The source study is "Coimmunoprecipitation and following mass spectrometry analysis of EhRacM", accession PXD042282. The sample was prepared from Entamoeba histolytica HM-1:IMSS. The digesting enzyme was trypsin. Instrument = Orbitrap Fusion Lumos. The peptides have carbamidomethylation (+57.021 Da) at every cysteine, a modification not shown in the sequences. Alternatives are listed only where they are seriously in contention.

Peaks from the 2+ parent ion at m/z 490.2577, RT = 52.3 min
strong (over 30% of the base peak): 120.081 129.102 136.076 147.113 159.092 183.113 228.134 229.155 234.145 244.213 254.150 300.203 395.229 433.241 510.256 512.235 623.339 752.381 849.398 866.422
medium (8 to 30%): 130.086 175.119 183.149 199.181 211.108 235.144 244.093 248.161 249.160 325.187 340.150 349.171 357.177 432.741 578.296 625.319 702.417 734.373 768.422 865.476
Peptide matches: {"LNELDFTK": "almost certain, 99%"}
Mods: none
Theoretical neutral mass: 978.5022 Da
Error: -1.4 ppm
Bonds covered: 7 of 7
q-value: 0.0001
Source protein: EH-domain containing protein, putative (EHI_152680, C4LSV2)
Taxon: Entamoeba histolytica
Peak identities:
147.113 → y1
248.161 → y2
395.229 → y3
510.256 → y4
623.339 → y5
752.381 → y6
866.422 → y7
228.134 → b2
357.177 → b3
129.102 → y1-H2O
130.086 → y1-NH3
734.373 → y6-H2O
849.398 → y7-NH3
211.108 → b2-NH3
340.150 → b3-NH3
120.081 → imm(F)